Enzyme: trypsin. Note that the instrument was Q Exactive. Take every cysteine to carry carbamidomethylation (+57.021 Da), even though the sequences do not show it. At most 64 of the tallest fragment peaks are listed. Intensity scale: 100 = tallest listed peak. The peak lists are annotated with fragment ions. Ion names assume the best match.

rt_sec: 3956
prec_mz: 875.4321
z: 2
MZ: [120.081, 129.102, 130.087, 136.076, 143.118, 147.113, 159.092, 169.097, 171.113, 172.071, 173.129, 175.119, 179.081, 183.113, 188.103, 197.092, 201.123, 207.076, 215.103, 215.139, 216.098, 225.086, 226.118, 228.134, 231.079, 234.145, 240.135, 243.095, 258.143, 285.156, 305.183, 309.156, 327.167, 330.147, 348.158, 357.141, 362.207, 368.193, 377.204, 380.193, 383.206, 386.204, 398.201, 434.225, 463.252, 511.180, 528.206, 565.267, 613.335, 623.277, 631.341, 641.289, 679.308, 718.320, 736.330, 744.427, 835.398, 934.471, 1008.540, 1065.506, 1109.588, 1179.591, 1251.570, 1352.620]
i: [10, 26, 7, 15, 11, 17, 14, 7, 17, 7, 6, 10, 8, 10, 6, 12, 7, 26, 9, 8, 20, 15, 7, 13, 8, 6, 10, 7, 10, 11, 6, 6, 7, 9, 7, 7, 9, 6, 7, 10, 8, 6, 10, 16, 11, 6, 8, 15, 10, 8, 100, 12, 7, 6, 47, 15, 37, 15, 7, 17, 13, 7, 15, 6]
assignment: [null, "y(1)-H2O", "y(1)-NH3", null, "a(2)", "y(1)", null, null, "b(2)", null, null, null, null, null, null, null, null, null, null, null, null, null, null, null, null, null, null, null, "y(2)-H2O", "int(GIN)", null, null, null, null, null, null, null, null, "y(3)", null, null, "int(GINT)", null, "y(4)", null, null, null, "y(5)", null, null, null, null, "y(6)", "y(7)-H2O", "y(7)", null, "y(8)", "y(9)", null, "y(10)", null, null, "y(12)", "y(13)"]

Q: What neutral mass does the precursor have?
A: 1748.850 Da, obtained as 2 × (m/z − 1.00728).

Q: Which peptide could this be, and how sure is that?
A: IGINTGEMVVGNMGTEK
Assignment confidence: 0.99

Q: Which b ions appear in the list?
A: b2.

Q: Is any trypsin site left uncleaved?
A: None present.

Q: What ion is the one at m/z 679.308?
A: Ion: y(6). m/z: 679.308. Corresponds to the last 6 residues (NMGTEK), charge 1+.

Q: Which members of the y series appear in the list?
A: y1, y3, y4, y5, y6, y7, y8, y9, y10, y12 and y13.